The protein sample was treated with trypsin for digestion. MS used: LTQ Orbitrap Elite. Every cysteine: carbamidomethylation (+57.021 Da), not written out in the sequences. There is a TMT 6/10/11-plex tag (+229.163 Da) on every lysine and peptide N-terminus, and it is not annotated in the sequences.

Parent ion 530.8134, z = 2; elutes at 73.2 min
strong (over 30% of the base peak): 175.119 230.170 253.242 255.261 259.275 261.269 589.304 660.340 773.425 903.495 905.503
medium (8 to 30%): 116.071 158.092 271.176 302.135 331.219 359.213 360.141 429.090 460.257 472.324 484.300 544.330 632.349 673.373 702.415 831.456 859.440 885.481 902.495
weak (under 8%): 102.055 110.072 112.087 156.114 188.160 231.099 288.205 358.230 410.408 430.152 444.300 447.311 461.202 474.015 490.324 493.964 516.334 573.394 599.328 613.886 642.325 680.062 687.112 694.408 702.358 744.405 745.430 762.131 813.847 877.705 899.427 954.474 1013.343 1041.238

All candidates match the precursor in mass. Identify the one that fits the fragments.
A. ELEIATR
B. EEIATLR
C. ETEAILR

Chosen: C (ETEAILR). b and y ions that find a matching peak: 3 for A, 5 for B and 9 for C.

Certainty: very likely
Fragment ions:
102.055,imm E
112.087,imm R-NH3
158.092,y1-NH3
175.119,y1
230.170,cleaved tag
271.176,y2-NH3
288.205,y2
302.135,TEA internal
331.219,a1
359.213,b1
460.257,b2
472.324,y4
589.304,b3
632.349,a4
642.325,b4-H2O
660.340,b4
702.415,y6
745.430,a5
773.425,b5